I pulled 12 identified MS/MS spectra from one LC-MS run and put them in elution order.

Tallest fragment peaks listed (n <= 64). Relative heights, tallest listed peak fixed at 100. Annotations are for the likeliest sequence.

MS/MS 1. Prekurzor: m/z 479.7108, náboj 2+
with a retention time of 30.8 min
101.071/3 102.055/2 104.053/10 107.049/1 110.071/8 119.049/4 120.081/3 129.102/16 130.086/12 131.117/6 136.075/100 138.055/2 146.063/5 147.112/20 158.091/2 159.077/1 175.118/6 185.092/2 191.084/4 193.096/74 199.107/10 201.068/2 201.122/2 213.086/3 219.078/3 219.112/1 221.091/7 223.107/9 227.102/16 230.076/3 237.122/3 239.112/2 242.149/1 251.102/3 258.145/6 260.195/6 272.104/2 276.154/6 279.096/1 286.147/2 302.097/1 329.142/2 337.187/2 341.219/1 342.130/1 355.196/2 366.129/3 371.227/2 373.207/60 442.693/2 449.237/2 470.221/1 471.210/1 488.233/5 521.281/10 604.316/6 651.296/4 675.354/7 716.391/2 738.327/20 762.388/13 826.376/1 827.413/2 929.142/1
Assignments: 147.112 [y1 +K], 276.154 [y2 +E], 373.207 [y3 +P], 488.233 [y4 +D], 651.296 [y5 +Y], 738.327 [y6 +S], 221.091 [b2 +GY], 129.102 [y1-H2O], 130.086 [y1-NH3], 258.145 [y2-H2O], 355.196 [y3-H2O], 470.221 [y4-H2O], 471.210 [y4-NH3], 193.096 [a2], 185.092 [internal DP-CO], 199.107 [internal PE-CO], 213.086 [internal DP], 223.107 [internal YS-CO], 227.102 [internal PE], 251.102 [internal YS], 279.096 [internal YD], 342.130 [internal DPE], 366.129 [internal SYD], 102.055 [imm(E)], 136.075 [imm(Y)]
Ranking:
* GYSYDPEK	0.99
Bonds covered: 6 of 7
From protein: Solute-binding protein family 5 domain-containing protein (HMPREF9195_01701, A0AA87NNS8)

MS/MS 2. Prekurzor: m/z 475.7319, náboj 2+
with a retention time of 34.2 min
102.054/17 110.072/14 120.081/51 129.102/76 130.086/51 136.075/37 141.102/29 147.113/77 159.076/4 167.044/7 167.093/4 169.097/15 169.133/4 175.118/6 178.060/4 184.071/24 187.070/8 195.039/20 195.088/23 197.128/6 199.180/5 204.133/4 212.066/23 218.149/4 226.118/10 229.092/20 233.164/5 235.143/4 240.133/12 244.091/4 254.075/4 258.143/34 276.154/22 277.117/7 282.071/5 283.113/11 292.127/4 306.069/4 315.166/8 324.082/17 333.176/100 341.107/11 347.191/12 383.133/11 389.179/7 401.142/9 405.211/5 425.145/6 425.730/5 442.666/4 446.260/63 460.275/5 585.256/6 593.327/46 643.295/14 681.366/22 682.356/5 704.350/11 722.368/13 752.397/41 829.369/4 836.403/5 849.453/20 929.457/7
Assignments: 147.113 [y1 +K], 276.154 [y2 +E], 333.176 [y3 +G], 446.260 [y4 +L], 593.327 [y5 +F], 722.368 [y6 +E], 836.403 [y7 +N], 229.092 [b2 +NN], 129.102 [y1-H2O], 130.086 [y1-NH3], 258.143 [y2-H2O], 315.166 [y3-H2O], 212.066 [b2-NH3], 341.107 [b3-NH3], 159.076 [internal GE-CO], 187.070 [internal GE], 244.091 [internal NE], 277.117 [internal EF], 102.054 [imm(E)], 120.081 [imm(F)]
Ranking:
* NNEFLGEK	0.99
Bonds covered: 7 of 7
From protein: Dihydropyrimidinase (HMPREF9195_02030, A0AA87TE55)

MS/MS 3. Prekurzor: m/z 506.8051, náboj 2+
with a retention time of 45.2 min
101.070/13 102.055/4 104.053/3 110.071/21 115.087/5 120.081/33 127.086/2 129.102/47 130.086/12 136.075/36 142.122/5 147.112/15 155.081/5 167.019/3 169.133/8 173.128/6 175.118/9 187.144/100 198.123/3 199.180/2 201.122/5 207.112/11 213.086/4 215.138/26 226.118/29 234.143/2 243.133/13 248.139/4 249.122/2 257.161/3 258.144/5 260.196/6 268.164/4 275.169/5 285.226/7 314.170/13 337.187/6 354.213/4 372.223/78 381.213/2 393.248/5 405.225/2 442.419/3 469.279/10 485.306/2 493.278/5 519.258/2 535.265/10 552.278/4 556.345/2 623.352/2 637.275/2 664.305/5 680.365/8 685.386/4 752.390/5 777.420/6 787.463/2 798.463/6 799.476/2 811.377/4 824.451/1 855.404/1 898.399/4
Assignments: 147.112 [y1 +K], 275.169 [y2 +Q], 372.223 [y3 +P], 485.306 [y4 +I], 556.345 [y5 +A], 685.386 [y6 +E], 798.463 [y7 +L], 215.138 [b2 +TI], 129.102 [y1-H2O], 130.086 [y1-NH3], 257.161 [y2-H2O], 258.144 [y2-NH3], 354.213 [y3-H2O], 187.144 [a2], 314.170 [internal LEA], 101.070 [imm(Q)], 102.055 [imm(E)]
Ranking:
* TILEAIPQK	0.99
Bonds covered: 7 of 8
From protein: Uncharacterized protein (HMPREF9195_01738, A0AA87TEA9)

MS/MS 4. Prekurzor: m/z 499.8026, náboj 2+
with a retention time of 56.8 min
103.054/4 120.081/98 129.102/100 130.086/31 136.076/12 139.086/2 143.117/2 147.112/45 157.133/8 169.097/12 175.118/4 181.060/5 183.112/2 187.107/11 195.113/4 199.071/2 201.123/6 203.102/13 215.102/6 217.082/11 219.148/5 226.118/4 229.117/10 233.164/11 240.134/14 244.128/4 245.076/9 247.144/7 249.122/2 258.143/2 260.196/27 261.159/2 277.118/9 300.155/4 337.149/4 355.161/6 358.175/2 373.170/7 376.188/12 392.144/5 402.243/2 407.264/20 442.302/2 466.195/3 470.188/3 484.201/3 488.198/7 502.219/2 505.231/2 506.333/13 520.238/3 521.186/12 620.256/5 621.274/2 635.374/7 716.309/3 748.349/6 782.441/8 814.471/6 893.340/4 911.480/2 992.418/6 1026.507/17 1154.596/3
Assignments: 175.118 [y1 +R], 402.243 [y4 +AVG], 814.471 [y8], 300.155 [b3 +AID], 157.133 [a2]
Ranking:
* AIDALLAVGR	0.90
Bonds covered: 4 of 9
From protein: Flagellum-specific ATP synthase (HMPREF9195_02251, A0AA87TFL1)
Apparently also in the isolation window: VDEKDEFEVFIK/3 at m/z 499.92, with 147.112 [y1], 215.102 [b2], 260.196 [y2], 407.264 [y3], 506.333 [y4], 635.374 [y5], 716.309 [b6], 782.441 [y6], 992.418 [b8], 1026.507 [y8]

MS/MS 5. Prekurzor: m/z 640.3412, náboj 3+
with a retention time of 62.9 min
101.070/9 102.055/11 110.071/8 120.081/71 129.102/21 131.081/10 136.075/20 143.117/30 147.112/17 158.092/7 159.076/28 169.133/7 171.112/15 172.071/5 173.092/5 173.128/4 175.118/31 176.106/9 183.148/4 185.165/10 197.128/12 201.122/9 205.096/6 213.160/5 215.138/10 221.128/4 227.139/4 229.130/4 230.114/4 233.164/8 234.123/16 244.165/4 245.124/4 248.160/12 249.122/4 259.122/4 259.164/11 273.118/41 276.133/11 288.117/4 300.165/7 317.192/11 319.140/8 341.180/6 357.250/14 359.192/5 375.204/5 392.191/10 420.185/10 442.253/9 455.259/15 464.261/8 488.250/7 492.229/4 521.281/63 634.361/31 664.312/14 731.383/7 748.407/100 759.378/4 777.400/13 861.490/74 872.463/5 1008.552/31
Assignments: 147.112 [y1 +K], 248.160 [y2 +T], 492.229 [y4 +DE], 664.312 [y6 +TA], 777.400 [y7 +L], 249.122 [b2 +FT], 129.102 [y1-H2O], 359.192 [y3-H2O], 221.128 [a2], 101.070 [imm(Q)], 102.055 [imm(E)], 120.081 [imm(F)]
Ranking:
* FTANPVATQLVLTADETK	0.90
Bonds covered: 6 of 17
From protein: Beta-galactosidase (HMPREF9195_01651, A0AA87TEP4)
Apparently also in the isolation window: TGNFLNIGFAAR/2 at m/z 640.84, with 159.076 [b2], 175.118 [y1], 273.118 [b3], 317.192 [y3], 420.185 [b4], 464.261 [y4], 521.281 [y5], 634.361 [y6], 748.407 [y7], 861.490 [y8]

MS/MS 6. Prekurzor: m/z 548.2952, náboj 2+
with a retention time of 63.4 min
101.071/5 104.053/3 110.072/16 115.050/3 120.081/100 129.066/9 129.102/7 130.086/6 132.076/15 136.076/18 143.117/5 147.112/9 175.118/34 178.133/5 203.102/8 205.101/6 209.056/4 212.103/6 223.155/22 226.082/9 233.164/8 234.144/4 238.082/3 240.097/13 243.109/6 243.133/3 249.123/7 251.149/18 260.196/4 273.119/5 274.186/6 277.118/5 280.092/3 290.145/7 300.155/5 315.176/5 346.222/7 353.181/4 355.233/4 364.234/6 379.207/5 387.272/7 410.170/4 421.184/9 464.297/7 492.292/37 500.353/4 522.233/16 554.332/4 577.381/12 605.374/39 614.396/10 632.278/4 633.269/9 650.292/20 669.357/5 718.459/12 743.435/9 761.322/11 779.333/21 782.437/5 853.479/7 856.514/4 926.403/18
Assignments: 175.118 [y1 +R], 379.207 [y3 +FG], 492.292 [y4 +L], 605.374 [y5 +I], 718.459 [y6 +L], 120.081 [imm(F)]
Ranking:
* DFDLILFGR	0.99
Bonds covered: 5 of 8
From protein: 5-dehydro-2-deoxygluconokinase (iolC, A0AAE6ISK2)
Apparently also in the isolation window: HILGAILFEQTMDR/3 at m/z 548.62, with 251.149 [b2], 290.145 [y2], 364.234 [b3], 421.184 [y3], 522.233 [y4], 650.292 [y5], 779.333 [y6], 926.403 [y7]

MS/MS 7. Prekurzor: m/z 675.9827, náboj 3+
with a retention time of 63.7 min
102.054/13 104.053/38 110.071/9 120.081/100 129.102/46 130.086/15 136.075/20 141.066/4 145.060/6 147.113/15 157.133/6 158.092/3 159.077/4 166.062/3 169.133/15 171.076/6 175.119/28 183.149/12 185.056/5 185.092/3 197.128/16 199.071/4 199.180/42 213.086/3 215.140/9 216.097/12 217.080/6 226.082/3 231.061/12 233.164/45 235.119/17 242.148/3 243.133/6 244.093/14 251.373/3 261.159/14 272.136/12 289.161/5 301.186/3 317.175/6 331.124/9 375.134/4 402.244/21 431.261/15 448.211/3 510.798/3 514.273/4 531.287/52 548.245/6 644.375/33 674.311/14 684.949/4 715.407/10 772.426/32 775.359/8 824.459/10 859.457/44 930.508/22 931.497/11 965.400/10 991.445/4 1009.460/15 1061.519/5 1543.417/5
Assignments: 175.119 [y1 +R], 289.161 [y2 +N], 402.244 [y3 +I], 531.287 [y4 +E], 644.375 [y5 +I], 715.407 [y6 +A], 772.426 [y7 +G], 859.457 [y8 +S], 930.508 [y9 +A], 775.359 [y14(2+)], 261.159 [b2 +FI], 965.400 [b8], 158.092 [y1-NH3], 272.136 [y2-NH3], 233.164 [a2], 141.066 [internal AS-H2O], 145.060 [internal SG], 159.077 [internal AS], 197.128 [internal IT-H2O], 199.071 [internal TD-H2O], 215.140 [internal IT], 216.097 [internal ASG], 217.080 [internal TD], 226.082 [internal NE-H2O], 242.148 [internal GAI], 243.133 [internal IE], 244.093 [internal NE], 331.124 [internal TDN], 375.134 [internal MNE], 102.054 [imm(E)], 104.053 [imm(M)], 120.081 [imm(F)]
Ranking:
* FITDNMNEMASGAIEINR	0.99
Bonds covered: 12 of 17
From protein: Methyl-accepting transducer domain-containing protein (HMPREF9195_00883, A0AA87TFC8)

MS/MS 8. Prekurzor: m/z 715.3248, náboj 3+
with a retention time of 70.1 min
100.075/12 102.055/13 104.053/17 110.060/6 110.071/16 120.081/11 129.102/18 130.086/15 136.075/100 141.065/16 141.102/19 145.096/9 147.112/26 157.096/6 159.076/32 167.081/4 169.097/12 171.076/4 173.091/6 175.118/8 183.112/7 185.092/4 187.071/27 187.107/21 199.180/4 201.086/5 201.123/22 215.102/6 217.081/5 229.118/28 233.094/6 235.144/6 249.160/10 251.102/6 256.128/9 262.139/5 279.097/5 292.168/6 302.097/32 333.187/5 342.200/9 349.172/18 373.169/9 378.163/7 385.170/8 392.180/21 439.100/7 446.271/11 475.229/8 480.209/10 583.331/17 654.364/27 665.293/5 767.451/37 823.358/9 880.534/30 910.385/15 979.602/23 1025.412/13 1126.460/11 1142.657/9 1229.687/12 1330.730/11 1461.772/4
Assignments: 147.112 [y1 +K], 262.139 [y2 +D], 349.172 [y3 +S], 480.209 [y4 +M], 665.293 [y6 +NA], 823.358 [y8 +GT], 910.385 [y9 +S], 1025.412 [y10 +D], 1126.460 [y11 +T], 187.071 [b2 +GE], 302.097 [b3 +D], 129.102 [y1-H2O], 130.086 [y1-NH3], 159.076 [a2], 342.200 [internal IDL], 378.163 [internal DVY], 392.180 [internal YID], 102.055 [imm(E)], 104.053 [imm(M)], 136.075 [imm(Y)]
Ranking:
* GEDVYIDLLTDSGTNAMSDK	0.99
Bonds covered: 11 of 19
From protein: Tryptophanase (tnaA, A0AA87NSF4)

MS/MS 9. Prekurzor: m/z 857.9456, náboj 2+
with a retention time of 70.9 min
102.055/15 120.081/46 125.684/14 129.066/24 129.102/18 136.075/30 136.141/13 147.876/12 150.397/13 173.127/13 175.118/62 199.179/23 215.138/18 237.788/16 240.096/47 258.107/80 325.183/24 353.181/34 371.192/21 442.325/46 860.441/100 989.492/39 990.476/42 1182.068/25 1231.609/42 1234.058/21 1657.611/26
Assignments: 175.118 [y1 +R], 860.441 [y8], 989.492 [y9 +E], 1231.609 [y11 +EI], 258.107 [b2 +EQ], 371.192 [b3 +L], 240.096 [b2-H2O], 353.181 [b3-H2O], 102.055 [a1]
Ranking:
* EQLLEIEGEIASIDR	0.90
Bonds covered: 6 of 14
From protein: Chromosome partition protein Smc (smc, A0AA87NPP6)

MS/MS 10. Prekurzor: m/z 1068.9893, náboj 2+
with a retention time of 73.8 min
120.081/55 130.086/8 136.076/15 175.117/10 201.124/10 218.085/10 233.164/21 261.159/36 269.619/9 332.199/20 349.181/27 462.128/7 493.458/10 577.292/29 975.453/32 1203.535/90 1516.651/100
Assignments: 175.117 [y1 +R], 349.181 [y3 +SS], 577.292 [y5 +LD], 975.453 [y8 +PWD], 1203.535 [y10 +PM], 1516.651 [y13 +PSE], 261.159 [b2 +FL], 332.199 [b3 +A], 233.164 [a2], 120.081 [imm(F)]
Ranking:
* FLAMGTPSEPMPWDLDSSR	0.90
Bonds covered: 8 of 18
From protein: Lipoprotein (HMPREF9195_00111, A0AA87NTA4)

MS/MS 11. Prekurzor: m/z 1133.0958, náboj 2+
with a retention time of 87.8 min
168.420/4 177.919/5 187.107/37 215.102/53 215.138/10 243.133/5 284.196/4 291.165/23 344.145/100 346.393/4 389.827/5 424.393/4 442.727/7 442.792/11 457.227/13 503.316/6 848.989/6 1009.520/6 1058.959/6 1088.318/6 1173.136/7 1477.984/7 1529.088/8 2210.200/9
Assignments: 291.165 [y3 +SGK], 503.316 [y5 +LV], 215.102 [b2 +DV], 344.145 [b3 +E], 457.227 [b4 +I], 187.107 [a2], 215.138 [internal LT], 243.133 [internal EI], 284.196 [internal ALV]
Ranking:
* DVEILTTTDYNIALEALVSGK	0.90
Bonds covered: 5 of 20
From protein: Phosphate/phosphite/phosphonate ABC transporter, periplasmic binding protein (HMPREF9195_00024, A0AA87TFY4)

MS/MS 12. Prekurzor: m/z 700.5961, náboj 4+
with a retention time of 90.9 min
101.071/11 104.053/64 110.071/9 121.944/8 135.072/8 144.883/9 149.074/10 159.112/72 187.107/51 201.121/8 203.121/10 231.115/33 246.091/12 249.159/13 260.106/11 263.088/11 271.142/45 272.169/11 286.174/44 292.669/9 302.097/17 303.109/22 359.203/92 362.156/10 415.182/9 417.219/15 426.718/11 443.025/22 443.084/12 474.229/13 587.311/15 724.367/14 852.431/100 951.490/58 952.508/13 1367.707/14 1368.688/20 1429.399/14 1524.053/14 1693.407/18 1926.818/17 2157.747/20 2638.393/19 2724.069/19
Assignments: 272.169 [y2 +PR], 359.203 [y3 +S], 474.229 [y4 +D], 587.311 [y5 +I], 724.367 [y6 +H], 852.431 [y8 +GA], 426.718 [y8(2+)], 951.490 [y9 +V], 187.107 [b2 +SV], 286.174 [b3 +V], 417.219 [b4 +M], 159.112 [a2], 203.121 [internal VM-CO], 231.115 [internal VM], 246.091 [internal MN], 260.106 [internal MQ], 263.088 [internal MM], 302.097 [internal GED], 303.109 [internal GMN], 362.156 [internal VMM], 415.182 [internal LGED], 101.071 [imm(Q)], 104.053 [imm(M)], 110.071 [imm(H)]
Ranking:
* SVVMMVLGEDIMQGMNIVGAHIDSPR	0.90
Bonds covered: 10 of 25
From protein: M18 family aminopeptidase (HMPREF9195_00291, A0AA87NTB6)

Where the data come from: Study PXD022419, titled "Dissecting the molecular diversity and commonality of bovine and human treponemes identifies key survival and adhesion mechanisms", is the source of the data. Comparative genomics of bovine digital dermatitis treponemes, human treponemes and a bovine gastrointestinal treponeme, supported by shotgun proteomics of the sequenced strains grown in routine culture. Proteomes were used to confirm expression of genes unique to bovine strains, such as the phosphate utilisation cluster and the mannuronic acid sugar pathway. Protease for the digest: trypsin. Spectrometer: Q Exactive.